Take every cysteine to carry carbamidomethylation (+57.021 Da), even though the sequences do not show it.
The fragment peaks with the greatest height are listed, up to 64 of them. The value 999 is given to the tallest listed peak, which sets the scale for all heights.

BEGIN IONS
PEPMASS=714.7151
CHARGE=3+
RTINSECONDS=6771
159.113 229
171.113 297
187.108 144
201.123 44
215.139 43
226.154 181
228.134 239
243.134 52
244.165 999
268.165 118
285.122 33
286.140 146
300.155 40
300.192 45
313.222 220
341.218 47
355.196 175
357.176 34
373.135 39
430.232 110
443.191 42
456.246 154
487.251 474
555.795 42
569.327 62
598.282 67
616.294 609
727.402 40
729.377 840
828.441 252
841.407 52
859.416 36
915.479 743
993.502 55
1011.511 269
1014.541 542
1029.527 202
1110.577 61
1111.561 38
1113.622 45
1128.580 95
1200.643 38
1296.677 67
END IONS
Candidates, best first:
1. AVGIDLGTTNSVVSVLEGGEPK (99%)
Theoretical neutral mass: 2141.1216 Da; Precursor error: +0.9 ppm; Explained intensity: 92%; Cleavages seen: 17 of 21; Residues the ladder does not order: A1-V2, G7-T8, S14-V15, P21-K22
Annotation: 244.165 y2; 187.108 y3++; 430.232 y4; 487.251 y5; 616.294 y6; 729.377 y7; 915.479 y9; 1014.541 y10; 1113.622 y11; 1200.643 y12; 171.113 b2; 228.134 b3; 341.218 b4; 456.246 b5; 569.327 b6; 727.402 b8; 828.441 b9; 1029.527 b11; 1128.580 b12; 226.154 y2-H2O; 355.196 y3-H2O; 598.282 y6-H2O; 1011.511 b11-H2O; 1110.577 b12-H2O; 1111.561 b12-NH3; 1296.677 b14-H2O; 313.222 a4; 215.139 internal LE-CO; 243.134 internal LE; 286.140 internal GID; 300.155 internal LEG; 300.192 internal SVL; 357.176 internal LEGG; 373.135 internal EGGE

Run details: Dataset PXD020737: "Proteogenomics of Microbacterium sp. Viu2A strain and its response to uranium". Sampled organism(s): Microbacterium sp. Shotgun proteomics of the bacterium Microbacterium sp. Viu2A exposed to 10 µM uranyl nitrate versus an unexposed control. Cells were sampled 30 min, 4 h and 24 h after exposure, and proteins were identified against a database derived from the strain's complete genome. Digestion: trypsin. Recorded on Q Exactive HF.